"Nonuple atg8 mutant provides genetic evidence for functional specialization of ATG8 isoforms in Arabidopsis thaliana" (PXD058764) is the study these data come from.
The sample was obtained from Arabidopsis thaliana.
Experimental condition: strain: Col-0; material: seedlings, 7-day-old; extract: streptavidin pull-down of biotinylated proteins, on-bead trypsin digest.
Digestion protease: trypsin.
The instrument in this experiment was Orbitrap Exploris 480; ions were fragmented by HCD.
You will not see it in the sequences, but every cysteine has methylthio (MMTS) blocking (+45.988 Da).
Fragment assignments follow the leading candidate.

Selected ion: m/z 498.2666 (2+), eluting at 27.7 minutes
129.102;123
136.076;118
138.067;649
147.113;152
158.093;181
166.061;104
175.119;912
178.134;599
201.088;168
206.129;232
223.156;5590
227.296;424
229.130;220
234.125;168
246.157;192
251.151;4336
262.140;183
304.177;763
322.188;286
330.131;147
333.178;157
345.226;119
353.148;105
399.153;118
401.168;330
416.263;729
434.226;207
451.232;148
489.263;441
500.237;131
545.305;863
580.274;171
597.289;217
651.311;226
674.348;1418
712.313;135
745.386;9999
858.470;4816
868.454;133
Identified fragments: 175.119 (y1+), 246.157 (y2+), 345.226 (y3+), 416.263 (y4+), 545.305 (y5+), 674.348 (y6+), 745.386 (y7+), 858.470 (y8+), 251.151 (b2+), 322.188 (b3+), 451.232 (b4+), 580.274 (b5+), 651.311 (b6+), 158.093 (y1-NH3+), 229.130 (y2-NH3+), 304.177 (b3-H2O+), 223.156 (a2+), 489.263 (precursor-H2O++), 201.088 (int. AE), 330.131 (int. AEE), 401.168 (int. AEEA)
Proposed peptide: HLAEEAVAR (firm, 99%)
Calculated monoisotopic mass: 994.5196 Da; Error: -0.9 ppm; Bonds covered: 8 of 8; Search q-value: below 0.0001; Neutral mass: 994.519 Da